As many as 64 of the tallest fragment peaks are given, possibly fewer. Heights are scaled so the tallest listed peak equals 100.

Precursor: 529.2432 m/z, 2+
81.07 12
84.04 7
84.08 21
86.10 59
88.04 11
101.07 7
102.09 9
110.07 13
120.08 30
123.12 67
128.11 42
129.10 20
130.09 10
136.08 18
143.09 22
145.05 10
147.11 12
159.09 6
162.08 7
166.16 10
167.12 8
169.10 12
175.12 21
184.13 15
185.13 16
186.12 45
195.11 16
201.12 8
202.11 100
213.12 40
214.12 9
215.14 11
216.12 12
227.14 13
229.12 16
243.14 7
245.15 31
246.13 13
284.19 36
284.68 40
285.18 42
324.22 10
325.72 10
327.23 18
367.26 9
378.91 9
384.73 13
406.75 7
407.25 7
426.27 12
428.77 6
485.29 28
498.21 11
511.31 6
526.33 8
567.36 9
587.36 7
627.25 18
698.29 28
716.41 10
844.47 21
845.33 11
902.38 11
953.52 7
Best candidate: (ac)-LGFAEYC(cam)R (confidence 0.80)
Observed mass: 1056.472 Da
Peak labels: imm L/I 86.10, a1 128.11, b2 213.12, imm F 120.08, y5 698.29, y1 175.12, imm Y 136.08, y4 627.25, b2-H2O 195.11, a2 185.13, y3 498.21, y7 902.38, imm E-H2O 84.04

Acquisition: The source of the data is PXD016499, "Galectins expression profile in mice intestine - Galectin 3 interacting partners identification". Taxon: Mus musculus. Sample details: strain: C57BL/6; material: jejunum enterocytes. enzyme=trypsin. Spectra were acquired by HCD fragmentation.